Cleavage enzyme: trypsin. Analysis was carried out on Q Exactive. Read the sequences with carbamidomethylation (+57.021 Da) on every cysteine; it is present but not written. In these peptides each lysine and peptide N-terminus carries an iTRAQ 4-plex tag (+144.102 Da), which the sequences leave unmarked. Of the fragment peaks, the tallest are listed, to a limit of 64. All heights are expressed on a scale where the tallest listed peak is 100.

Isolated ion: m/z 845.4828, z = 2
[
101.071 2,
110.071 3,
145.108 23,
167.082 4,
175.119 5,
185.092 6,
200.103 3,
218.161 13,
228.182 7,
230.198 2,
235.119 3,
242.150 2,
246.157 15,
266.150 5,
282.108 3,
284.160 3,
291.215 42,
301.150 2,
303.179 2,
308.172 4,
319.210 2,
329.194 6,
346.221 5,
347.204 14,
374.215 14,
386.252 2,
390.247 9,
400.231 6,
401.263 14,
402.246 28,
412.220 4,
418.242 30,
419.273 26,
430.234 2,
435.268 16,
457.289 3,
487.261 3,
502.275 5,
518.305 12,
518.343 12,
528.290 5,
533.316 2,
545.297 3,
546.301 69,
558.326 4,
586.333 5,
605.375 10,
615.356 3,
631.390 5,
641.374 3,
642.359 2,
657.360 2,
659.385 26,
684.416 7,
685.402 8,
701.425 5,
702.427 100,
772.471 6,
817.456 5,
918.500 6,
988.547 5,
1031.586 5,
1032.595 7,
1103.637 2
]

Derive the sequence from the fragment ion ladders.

From precursor m/z 845.4828 and charge 2+, the neutral mass comes to 1688.951 Da.

Series: y; read from: C-terminus; start: water plus a proton (19.018):
y1 291.215: +272.197 = K(+144.10)
y2 419.273: +128.058 = Q
y3 518.343: +99.070 = V
y4 605.375: +87.032 = S
y5 702.427: +97.052 = P
y6 817.456: +115.029 = D
y7 918.500: +101.044 = T
y8 1031.586: +113.086 = L/I
Last y ion to whole peptide (MH+): 658.37 = residues not identified by this step

b series | from N-terminus | start H+ (1.007):
b1 246.157: +245.150 = T with the terminal +144.10
b2 347.204: +101.047 = T
b3 418.242: +71.038 = A
b4 546.301: +128.059 = Q
b5 659.385: +113.084 = L/I
b6 772.471: +113.086 = L/I
b8 988.547: +216.076 = maybe D + T, or E + S; order not shown

The matching sequence is TTAQLLTDPSVQK, which has a calculated mass of 1688.955 Da. These steps cannot tell L from I.

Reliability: almost certain
Fragment assignments: 101.071 -> Q immonium, 145.108 -> tag ion, 167.082 -> internal PS-H2O, 185.092 -> internal PS, 200.103 -> internal AQ, 218.161 -> a1, 242.150 -> internal QL, 246.157 -> b1, 266.150 -> internal PSV-H2O, 284.160 -> internal PSV, 291.215 -> y1, 301.150 -> internal TAQ, 319.210 -> a2, 329.194 -> b2-H2O, 347.204 -> b2, 390.247 -> a3, 400.231 -> b3-H2O, 401.263 -> y2-H2O, 402.246 -> y2-NH3, 412.220 -> internal PSVQ, 418.242 -> b3, 419.273 -> y2, 518.305 -> a4, 518.343 -> y3, 528.290 -> b4-H2O, 546.301 -> b4, 605.375 -> y4, 631.390 -> a5, 641.374 -> b5-H2O, 642.359 -> b5-NH3, 659.385 -> b5, 684.416 -> y5-H2O, 685.402 -> y5-NH3, 702.427 -> y5, 772.471 -> b6, 817.456 -> y6, 918.500 -> y7, 988.547 -> b8, 1031.586 -> y8, 1032.595 -> y8 M+1